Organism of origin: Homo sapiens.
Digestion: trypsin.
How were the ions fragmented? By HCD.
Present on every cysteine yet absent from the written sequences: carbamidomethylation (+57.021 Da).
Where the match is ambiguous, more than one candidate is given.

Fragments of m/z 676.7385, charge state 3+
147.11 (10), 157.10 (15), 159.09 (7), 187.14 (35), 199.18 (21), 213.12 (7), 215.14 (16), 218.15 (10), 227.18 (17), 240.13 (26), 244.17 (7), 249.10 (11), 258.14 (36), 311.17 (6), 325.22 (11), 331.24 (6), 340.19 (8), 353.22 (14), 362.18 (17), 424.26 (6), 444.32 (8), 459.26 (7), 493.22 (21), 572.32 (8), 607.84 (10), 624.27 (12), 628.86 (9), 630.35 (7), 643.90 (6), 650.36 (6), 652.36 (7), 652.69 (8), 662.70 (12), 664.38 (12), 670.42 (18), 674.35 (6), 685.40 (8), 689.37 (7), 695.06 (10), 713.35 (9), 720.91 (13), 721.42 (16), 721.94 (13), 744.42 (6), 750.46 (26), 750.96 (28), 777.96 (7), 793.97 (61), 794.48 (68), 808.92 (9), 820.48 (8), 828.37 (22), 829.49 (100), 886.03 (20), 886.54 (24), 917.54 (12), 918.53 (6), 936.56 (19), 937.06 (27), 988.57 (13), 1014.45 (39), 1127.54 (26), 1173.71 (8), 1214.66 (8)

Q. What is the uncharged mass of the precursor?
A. Evaluating 3 × (m/z − 1.00728) gives 2027.194 Da.

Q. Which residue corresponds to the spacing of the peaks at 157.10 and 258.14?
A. The gap equals 101.04 and corresponds to threonine (T), which has a residue mass of 101.05.

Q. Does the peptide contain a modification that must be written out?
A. No, there is none to report.

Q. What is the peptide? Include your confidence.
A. GVTIASGGVLPRIHPELLAK
Estimated probability: 99%

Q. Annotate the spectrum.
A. 147.11 y1, 157.10 b2, 218.15 y2, 240.13 b3-H2O, 258.14 b3, 331.24 y3, 340.19 PEL internal, 353.22 b4-H2O, 424.26 b5-H2O, 444.32 y4, 643.90 y11^2, 670.42 y6, 721.94 y13^2, 750.46 y14^2, 750.96 y14^2 iso1, 793.97 y15^2, 794.48 y15^2 iso1, 820.48 y16-H2O^2, 829.49 y16^2, 886.03 y17^2, 886.54 y17^2 iso1, 936.56 y18^2, 937.06 y18^2 iso1, 1173.71 y10

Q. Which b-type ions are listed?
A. b2 and b3.

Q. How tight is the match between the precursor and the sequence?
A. m/z (calc) = 676.7370; error = +2.2 ppm.